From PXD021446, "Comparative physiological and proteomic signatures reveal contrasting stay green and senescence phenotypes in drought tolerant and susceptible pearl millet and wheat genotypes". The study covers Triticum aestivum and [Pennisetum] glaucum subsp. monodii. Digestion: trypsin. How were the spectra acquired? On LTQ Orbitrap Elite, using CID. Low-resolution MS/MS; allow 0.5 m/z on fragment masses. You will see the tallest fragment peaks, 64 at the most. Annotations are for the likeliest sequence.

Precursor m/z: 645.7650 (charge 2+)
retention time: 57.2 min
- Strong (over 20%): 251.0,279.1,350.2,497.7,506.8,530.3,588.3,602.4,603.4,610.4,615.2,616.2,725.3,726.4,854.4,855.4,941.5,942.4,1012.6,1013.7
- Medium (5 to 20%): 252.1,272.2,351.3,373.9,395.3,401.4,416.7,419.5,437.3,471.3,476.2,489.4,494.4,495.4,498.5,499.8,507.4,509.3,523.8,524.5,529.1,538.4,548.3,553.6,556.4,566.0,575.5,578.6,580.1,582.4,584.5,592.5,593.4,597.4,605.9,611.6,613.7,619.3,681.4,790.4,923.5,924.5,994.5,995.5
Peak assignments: 395.3 -> y3 | 509.3 -> y4 | 610.4 -> y5 | 725.3 -> y6 | 854.4 -> y7 | 941.5 -> y8 | 471.3 -> y8^2 | 1012.6 -> y9 | 588.3 -> y10^2 | 279.1 -> b2 | 350.2 -> b3 | 437.3 -> b4 | 681.4 -> b6 | 923.5 -> y8-H2O | 994.5 -> y9-H2O | 548.3 -> b5-H2O | 351.3 -> b3+i | 726.4 -> y6+i | 855.4 -> y7+i | 942.4 -> y8+i | 1013.7 -> y9+i
Peptide: DYASEDTNGYR [high]
Formula: C53H75N15O23 | Monoisotopic mass: 1289.5160 Da | Matched intensity: 48% | Bond coverage: 8 of 10 | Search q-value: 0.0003 | From protein: Hyaluronan/mRNA-binding protein domain-containing protein (A0A3B5ZZA0)